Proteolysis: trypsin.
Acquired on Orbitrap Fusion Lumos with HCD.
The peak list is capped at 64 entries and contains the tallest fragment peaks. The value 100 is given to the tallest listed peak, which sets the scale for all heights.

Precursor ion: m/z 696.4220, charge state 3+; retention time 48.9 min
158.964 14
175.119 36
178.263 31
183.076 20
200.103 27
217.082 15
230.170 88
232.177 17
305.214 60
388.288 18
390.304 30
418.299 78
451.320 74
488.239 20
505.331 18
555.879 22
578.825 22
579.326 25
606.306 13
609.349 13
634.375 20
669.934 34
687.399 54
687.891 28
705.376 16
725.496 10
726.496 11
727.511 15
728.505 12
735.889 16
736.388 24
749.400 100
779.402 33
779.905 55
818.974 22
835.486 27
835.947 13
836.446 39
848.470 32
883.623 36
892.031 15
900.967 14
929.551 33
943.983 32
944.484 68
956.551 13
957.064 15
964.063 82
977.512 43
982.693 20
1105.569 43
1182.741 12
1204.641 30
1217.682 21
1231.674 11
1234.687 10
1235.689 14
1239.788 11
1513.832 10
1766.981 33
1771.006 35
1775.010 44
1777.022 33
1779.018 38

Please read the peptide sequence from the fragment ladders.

The neutral mass is 2086.244 Da for the 3+ precursor at m/z 696.4220.

y-ion series, C-terminus onward, starting at 19.018 (water plus a proton):
y1 451.320: +432.302 = K(+304.21)
y2 883.623: +432.303 = K(+304.21)
y3 982.693: +99.070 = V
y5 1239.788: +257.095 = a gap that fits C(+57.02) + P, or E + Q (order open)
MH+ exceeds the last y ion by 847.46, corresponding to a gap that this step does not resolve

b series, read from the N-terminus, beginning at a proton (1.007):
b1 418.299: +417.292 = L/I with the terminal +304.21
b2 505.331: +87.032 = S
b3 634.375: +129.044 = E
b4 749.400: +115.025 = D
b5 848.470: +99.070 = V
b6 977.512: +129.042 = E
b7 1105.569: +128.057 = Q
b8 1204.641: +99.072 = V
Subtract the last b ion from the whole peptide (MH+, less water): 864.60 = a gap consistent with K(+304.21) + K(+304.21)

Peptide: (tmtpro)-LSEDVEQVK(tmtpro)K(tmtpro) | calculated mass: 2086.246 Da. Caveat: nothing in these steps tells L from I.

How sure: almost certain, 99%
Assigned peaks: 305.214 [intact tag] | 390.304 [a1] | 418.299 [b1] | 451.320 [y1] | 505.331 [b2] | 555.879 [y4^2] | 634.375 [b3] | 669.934 [y6^2] | 749.400 [b4] | 818.974 [b9^2] | 835.486 [y9^2] | 848.470 [b5] | 883.623 [y2] | 977.512 [b6] | 982.693 [y3] | 1105.569 [b7] | 1204.641 [b8] | 1239.788 [y5]